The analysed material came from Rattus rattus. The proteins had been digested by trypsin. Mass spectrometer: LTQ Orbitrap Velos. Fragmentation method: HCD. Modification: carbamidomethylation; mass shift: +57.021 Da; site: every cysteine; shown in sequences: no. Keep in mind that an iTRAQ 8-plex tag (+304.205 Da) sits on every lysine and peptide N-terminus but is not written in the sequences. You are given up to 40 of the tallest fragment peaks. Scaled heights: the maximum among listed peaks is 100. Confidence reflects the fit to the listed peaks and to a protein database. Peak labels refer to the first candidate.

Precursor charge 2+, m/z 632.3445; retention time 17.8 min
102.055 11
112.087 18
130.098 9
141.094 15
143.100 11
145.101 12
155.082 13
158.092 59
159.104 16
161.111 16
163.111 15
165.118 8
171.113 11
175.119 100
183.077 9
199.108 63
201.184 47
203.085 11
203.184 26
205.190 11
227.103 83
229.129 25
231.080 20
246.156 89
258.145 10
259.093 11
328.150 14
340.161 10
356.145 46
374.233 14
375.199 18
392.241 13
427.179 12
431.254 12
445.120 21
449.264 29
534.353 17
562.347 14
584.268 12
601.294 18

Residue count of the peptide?
Residues: 9.

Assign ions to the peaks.
102.055 imm E, 112.087 imm R-NH3, 158.092 y1-NH3, 171.113 int(GL), 175.119 y1, 199.108 int(TP), 227.103 int(PE), 229.129 y2-NH3, 246.156 y2, 259.093 int(EE), 328.150 int(TPE), 356.145 int(PEE), 375.199 y3, 392.241 b1, 427.179 int(PEEA), 431.254 b2-H2O, 449.264 b2, 534.353 a3, 562.347 b3, 584.268 y5-NH3, 601.294 y5

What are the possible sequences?
SGLTPEEAR
Confidence: 99%

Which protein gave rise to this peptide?
Formin homology 2 domain containing 3 (Fhod3, F1LRX2, Rattus norvegicus), residues 1566 to 1574; the same sequence is also encoded elsewhere (other genes: 1).

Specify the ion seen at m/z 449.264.
m/z: 449.264 | Ion: b2 | Description: the first 2 residues (SG), charge 1+

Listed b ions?
b1, b2 and b3.

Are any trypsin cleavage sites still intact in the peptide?
Missed cleavages: none.